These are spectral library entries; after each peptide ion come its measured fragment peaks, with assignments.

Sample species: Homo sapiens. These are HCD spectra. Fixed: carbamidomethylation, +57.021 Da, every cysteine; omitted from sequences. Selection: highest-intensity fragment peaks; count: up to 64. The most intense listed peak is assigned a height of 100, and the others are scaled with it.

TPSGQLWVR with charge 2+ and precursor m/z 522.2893
[845.468]=100 <y7>
[758.435]=55 <y6>
[573.356]=35 <y4>
[171.114]=32 <a2>
[460.271]=30 <y3>
[175.120]=29 <y1>
[199.109]=25 <b2>
[187.109]=22
[274.189]=12 <y2>
[701.414]=12 <y5>
[157.098]=11 <int. PS-CO>
[185.093]=11 <int. PS>
[301.061]=10
[471.766]=10 <y8²⁺>
[828.457]=9
[129.103]=9
[942.521]=9 <y8>
[827.457]=8 <y7-H2O>
[300.064]=8
[545.308]=7
[268.131]=7 <b3-H2O>
[829.475]=7
[120.082]=7
[147.114]=7
[153.103]=6
[855.457]=6
[136.077]=6
[299.063]=5
[684.392]=5 <y5-NH3>
[158.093]=5 <y1-NH3>
[181.098]=5 <b2-H2O>
[273.121]=5 <int. SGQ>
[644.395]=5
[224.104]=5
[370.174]=4 <int. PSGQ>
[741.412]=4 <y6-NH3>
[127.088]=4
[186.089]=4 <int. GQ>
[443.242]=4 <y3-NH3>
[159.093]=4 <imm. W>
[255.110]=4 <int. SGQ-H2O>
[228.136]=4
[260.199]=4
[130.087]=4
[145.062]=4 <int. SG>
[286.142]=3 <b3>
[215.104]=3
[257.162]=3 <y2-NH3>
[325.153]=3 <b4-H2O>
[371.232]=3
[483.254]=3
[259.142]=3
[169.099]=3
[715.445]=3
[721.321]=3
[155.083]=3
[257.125]=2
[272.175]=2
[346.974]=2
[110.073]=2
[329.147]=2
[116.072]=2
[731.411]=2
[812.444]=2
ID confidence: secure

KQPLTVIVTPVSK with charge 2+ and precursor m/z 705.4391
[129.102]=100 <y1-H2O>
[1153.729]=93 <y11>
[240.134]=50 <b2-NH3>
[143.045]=46
[239.150]=46 <b2-H2O>
[228.134]=44
[430.266]=31 <y4>
[257.160]=26 <b2>
[244.165]=26
[943.585]=25 <y9>
[256.129]=24
[743.469]=23 <y7>
[147.113]=20 <y1>
[234.144]=19 <y2>
[531.313]=18 <y5>
[222.124]=17
[101.071]=15 <imm. Q>
[630.386]=15 <y6>
[632.385]=15 <b12²⁺>
[110.072]=14
[1155.711]=14
[211.143]=14 <int. PL>
[1153.526]=13
[205.097]=12
[120.081]=12
[411.260]=11 <int. PLTV>
[937.451]=11
[183.149]=11 <int. PL-CO>
[724.456]=10
[524.345]=9 <int. PLTVI>
[842.528]=9 <y8>
[348.191]=9
[130.086]=9 <y1-NH3>
[577.362]=9 <y11²⁺>
[325.150]=9
[1152.513]=8
[129.066]=8
[936.450]=8
[1056.663]=8 <y10>
[312.192]=8 <int. PLT>
[330.178]=7
[623.411]=7 <int. PLTVIV>
[980.609]=6 <b9>
[217.082]=4
[361.247]=4
[1066.495]=4
[226.119]=4 <int. QP>
[136.076]=4
[129.112]=4
[526.827]=3
[175.119]=3
[215.139]=3 <int. LT>
[823.428]=3
[1064.511]=3
[822.428]=3
[197.128]=3 <int. PV>
[219.148]=3
[1065.482]=3
[159.091]=3
[721.373]=3
[199.071]=3
[260.195]=3
[226.156]=3
[405.212]=3
ID confidence: secure

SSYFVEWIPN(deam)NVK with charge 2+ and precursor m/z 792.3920
[572.304]=100 <y5>
[136.076]=46 <imm. Y>
[1000.510]=35 <y8>
[815.435]=32
[320.124]=31 <b3-H2O>
[1099.581]=27 <y9>
[338.135]=22 <b3>
[871.468]=22 <y7>
[685.392]=20 <y6>
[120.081]=19 <imm. F>
[616.306]=16
[327.129]=12 <int. PN(deam)N>
[485.201]=12 <b4>
[251.150]=11
[571.318]=11
[426.196]=11 <int. PN(deam)NV>
[110.071]=10
[1259.618]=10
[283.144]=10 <int. YF-CO>
[311.140]=9 <int. YF>
[1246.651]=9 <y10>
[457.209]=8 <a4>
[982.515]=8
[223.155]=8
[805.445]=8
[999.517]=8
[955.463]=8
[398.204]=8
[555.281]=7 <y5-NH3>
[129.103]=7 <y1-H2O>
[764.518]=7
[621.333]=7
[147.113]=7 <y1>
[214.119]=7 <int. NV>
[186.124]=7 <int. NV-CO>
[744.359]=6
[437.215]=6
[211.144]=6 <int. IP>
[742.361]=6
[183.150]=6 <int. IP-CO>
[169.134]=6
[197.129]=6
[727.349]=6
[415.200]=6 <int. VEW>
[975.552]=6
[360.223]=6 <y3>
[983.497]=6
[706.374]=6
[159.092]=5 <imm. W>
[219.150]=5 <int. FV-CO>
[566.266]=5 <b5-H2O>
[765.413]=3
[247.144]=3 <int. FV>
[550.301]=3
[751.349]=3
[733.358]=3
[175.120]=3
[554.294]=3
[808.401]=3
[1168.572]=3
[1252.672]=3
[376.188]=3 <int. FVE>
[539.263]=3
[680.320]=3
ID confidence: probable
Runners-up: SSYFVEWIPNN(deam)VK: outside chance